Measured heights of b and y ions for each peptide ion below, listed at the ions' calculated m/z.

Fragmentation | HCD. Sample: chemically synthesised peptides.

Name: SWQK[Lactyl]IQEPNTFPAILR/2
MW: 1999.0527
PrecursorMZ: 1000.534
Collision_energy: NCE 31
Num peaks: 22
175.1190 12 y1
274.1186 21 b2
288.2030 12 y2
401.2871 5 y3
402.1772 5 b3
569.3770 58 y5
602.2933 94 b4
715.3774 23 b5
716.3488 10 b11^2+
716.4454 14 y6
817.4930 4 y7
843.4359 5 b6
931.5359 8 y8
972.4785 21 b7
1028.5887 100 y9
1157.6313 48 y10
1183.5742 3 b9
1284.6219 5 b10
1285.6899 80 y11
1398.7739 41 y12
1431.6903 3 b11
1598.8900 2 y13

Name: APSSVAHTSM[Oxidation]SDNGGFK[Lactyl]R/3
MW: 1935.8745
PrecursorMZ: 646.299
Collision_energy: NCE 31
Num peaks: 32
169.0972 100 b2
175.1190 62 y1
256.1292 27 b3
261.6554 2 y3^2+
290.1661 12 y4^2+
343.1612 11 b4
375.2350 25 y2
442.2296 16 b5
476.7278 6 y8^2+
522.3035 26 y3
579.3250 34 y4
594.2535 20 b12^2+
636.3464 93 y5
650.3256 8 b7
712.8148 55 y12^2+
748.3334 12 y13^2+
750.3893 64 y6
751.3734 26 b8
797.8676 23 y14^2+
838.4053 4 b9
841.3835 27 y15^2+
865.4163 27 y7
881.8887 9 b17^2+
884.8996 89 y16^2+
933.4260 12 y17^2+
952.4483 48 y8
1099.4836 20 y9
1186.5157 23 y10
1187.4998 17 b12
1287.5634 16 y11
1424.6223 5 y12
1768.7919 1 y16

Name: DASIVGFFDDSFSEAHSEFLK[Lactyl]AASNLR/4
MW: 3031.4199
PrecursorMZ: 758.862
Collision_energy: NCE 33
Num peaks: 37
175.1190 9 y1
187.0713 19 b2
274.1034 39 b3
280.6612 1 y5^2+
288.2030 3 y2
387.1874 19 b4
402.2459 7 y3
416.2378 8 y7^2+
472.7798 2 y8^2+
486.2558 6 b5
489.2780 40 y4
543.2773 3 b6
560.3151 60 y5
631.3522 100 y6
690.3457 2 b7
722.8808 7 y12^2+
758.3994 5 y13^2+
822.9207 2 y14^2+
831.4683 36 y7
837.4141 1 b8
866.4366 11 y15^2+
939.9709 8 y16^2+
944.5524 9 y8
983.4869 11 y17^2+
1041.0004 12 y18^2+
1091.6207 8 y9
1098.5138 19 y19^2+
1172.0480 16 y20^2+
1220.6633 7 y10
1245.5823 2 y21^2+
1274.0930 6 y22^2+
1307.6954 19 y11
1323.6272 1 y23^2+
1444.7543 8 y12
1515.7914 4 y13
1644.8340 1 y14
1731.8661 2 y15

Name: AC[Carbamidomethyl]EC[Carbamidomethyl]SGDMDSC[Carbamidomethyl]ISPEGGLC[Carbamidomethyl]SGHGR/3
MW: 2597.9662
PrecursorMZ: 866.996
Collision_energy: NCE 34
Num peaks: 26
175.1190 16 y1
232.0750 31 b2
232.1404 11 y2
361.1176 10 b3
369.1993 4 y3
426.2208 5 y4
450.7089 5 y9^2+
513.2528 11 y5
515.2302 5 y10^2+
521.1483 6 b4
563.7565 23 y11^2+
607.2726 11 y12^2+
673.2834 15 y6
780.2287 6 b7
786.3676 5 y7
843.3890 10 y8
900.4105 40 y9
910.3796 2 y17^2+
1026.2961 5 b9
1029.4530 13 y10
1039.9199 5 y20^2+
1126.5059 100 y11
1213.5378 58 y12
1326.6219 12 y13
1486.6526 3 y14
1573.6846 5 y15

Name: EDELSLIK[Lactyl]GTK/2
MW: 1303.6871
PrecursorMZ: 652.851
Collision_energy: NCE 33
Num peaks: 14
147.1128 15 y1
245.0768 22 b2
248.1605 4 y2
305.1819 28 y3
374.1194 21 b3
487.2035 2 b4
505.2980 51 y4
574.2355 2 b5
618.3821 40 y5
731.4662 34 y6
818.4982 100 y7
931.5823 28 y8
1060.6249 13 y9
1175.6519 3 y10

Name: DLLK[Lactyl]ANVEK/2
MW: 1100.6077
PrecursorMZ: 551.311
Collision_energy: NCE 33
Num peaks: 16
147.1128 17 y1
229.1183 68 b2
276.1554 15 y2
342.2024 8 b3
375.2238 10 y3
380.7136 5 y6^2+
437.2556 23 y7^2+
489.2667 22 y4
493.7977 1 y8^2+
542.3184 1 b4
560.3038 80 y5
613.3555 1 b5
727.3985 3 b6
760.4199 100 y6
826.4669 1 b7
873.5040 66 y7

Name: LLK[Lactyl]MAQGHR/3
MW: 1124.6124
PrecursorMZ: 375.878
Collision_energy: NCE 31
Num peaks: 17
156.5926 3 y2^2+
175.1190 67 y1
214.1494 4 b3^2+
227.1754 14 b2
284.6512 12 y5^2+
312.1779 18 y2
350.1714 17 y6^2+
369.1993 84 y3
427.2915 50 b3
450.2294 79 y7^2+
497.2579 44 y4
506.7715 36 y8^2+
558.3320 9 b4
568.2950 100 y5
629.3691 6 b5
699.3355 79 y6
899.4516 6 y7

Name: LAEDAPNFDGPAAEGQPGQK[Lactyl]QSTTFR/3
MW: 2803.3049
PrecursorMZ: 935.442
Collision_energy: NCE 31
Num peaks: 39
175.1190 6 y1
185.1284 6 b2
306.1610 1 y5^2+
314.1711 3 b3
322.1874 6 y2
423.2350 3 y3
429.1980 4 b4
470.2484 1 y7^2+
500.2351 12 b5
524.2827 8 y4
534.2776 4 y8^2+
562.7884 1 y9^2+
597.2878 2 b6
611.3148 100 y5
675.3441 1 y11^2+
703.8548 1 y12^2+
711.3308 1 b7
739.3734 12 y6
839.4132 1 y15^2+
858.3992 3 b8
887.9396 1 y16^2+
939.4894 11 y7
973.4261 5 b9
1030.4476 6 b10
1047.4979 1 y19^2+
1067.5480 3 y8
1097.5060 1 b21^2+
1124.5695 10 y9
1153.0458 1 y21^2+
1188.5643 1 y22^2+
1198.5375 4 b12
1221.6222 67 y10
1269.5746 3 b13
1349.6808 2 y11
1398.6172 1 b14
1406.7023 7 y12
1535.7449 3 y13
1606.7820 1 y14
1946.9203 1 y18

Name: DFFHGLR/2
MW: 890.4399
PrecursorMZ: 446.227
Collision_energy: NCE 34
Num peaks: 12
175.1190 29 y1
241.6453 82 y4^2+
263.1026 21 b2
288.2030 5 y2
315.1795 23 y5^2+
345.2245 83 y3
388.7137 7 y6^2+
482.2834 100 y4
547.2300 1 b4
604.2514 2 b5
629.3518 71 y5
776.4202 1 y6

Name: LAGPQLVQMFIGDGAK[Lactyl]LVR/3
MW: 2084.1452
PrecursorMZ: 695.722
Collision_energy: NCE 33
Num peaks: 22
175.1190 14 y1
185.1284 3 b2
242.1499 3 b3
274.1874 8 y2
294.1974 1 y4^2+
339.2027 3 b4
387.2714 10 y3
415.7402 1 y7^2+
467.2613 5 b5
580.3453 10 b6
587.3875 11 y4
658.4246 6 y5
679.4138 9 b7
715.4461 33 y6
807.4723 21 b8
830.4730 16 y7
887.4945 100 y8
938.5128 23 b9
1000.5786 29 y9
1085.5812 8 b10
1147.6470 9 y10
1278.6875 3 y11

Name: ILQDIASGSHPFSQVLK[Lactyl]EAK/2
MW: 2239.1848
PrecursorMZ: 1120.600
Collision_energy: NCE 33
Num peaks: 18
147.1128 15 y1
218.1499 33 y2
227.1754 26 b2
347.1925 22 y3
355.2340 20 b3
470.2609 49 b4
547.3086 44 y4
660.3926 20 y5
829.4308 14 y15^2+
885.9729 18 y16^2+
1022.5266 21 b10
1218.6729 100 y10
1353.6797 12 b13
1355.7318 17 y11
1580.8068 18 b15
1586.8173 20 y14
1657.8544 14 y15
1885.9655 12 y17

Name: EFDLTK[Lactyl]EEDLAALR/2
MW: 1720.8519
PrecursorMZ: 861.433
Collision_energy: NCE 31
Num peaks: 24
175.1190 49 y1
277.1183 13 b2
288.2030 21 y2
359.2401 44 y3
392.1452 40 b3
430.2773 28 y4
505.2293 7 b4
543.3613 38 y5
558.7984 4 y9^2+
606.2770 5 b5
609.3223 12 y10^2+
646.7983 1 b10^2+
658.3882 20 y6
723.3777 1 y12^2+
774.3774 1 b13^2+
787.4308 54 y7
806.3931 3 b6
916.4734 100 y8
935.4357 2 b7
1116.5895 94 y9
1179.5052 1 b9
1217.6372 77 y10
1330.7213 16 y11
1445.7482 18 y12